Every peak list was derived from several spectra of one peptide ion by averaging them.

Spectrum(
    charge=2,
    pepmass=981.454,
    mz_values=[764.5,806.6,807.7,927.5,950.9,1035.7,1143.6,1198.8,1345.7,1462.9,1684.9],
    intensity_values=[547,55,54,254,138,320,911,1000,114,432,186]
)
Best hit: TSDPVVGYTDYPFLESTA
Probability: 90%
Alternative assignments: none
Molecular formula: C89H128N18O32
Calculated mass: 1960.8942 Da
Matched intensity: 94%
Backbone bonds with an ion: 5 of 17
Protein: 12-oxophytodienoate reductase 1 (OPR1, Q8LAH7)
Residues: 355-372
Order taken from the database: T1-V5, V6-Y8, T9-D10, P12-E15, S16-A18
Ion assignments: y7+ (764.5), y8+ (927.5), b10+ (1035.7), y10+ (1143.6), b11+ (1198.8), y12-H2O+ (1345.7), y13+ (1462.9), b15+ (1684.9)

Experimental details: The sample was taken from Arabidopsis thaliana. The fragmentation method was CID. Fragments were measured at unit resolution, so match them within 0.5 m/z.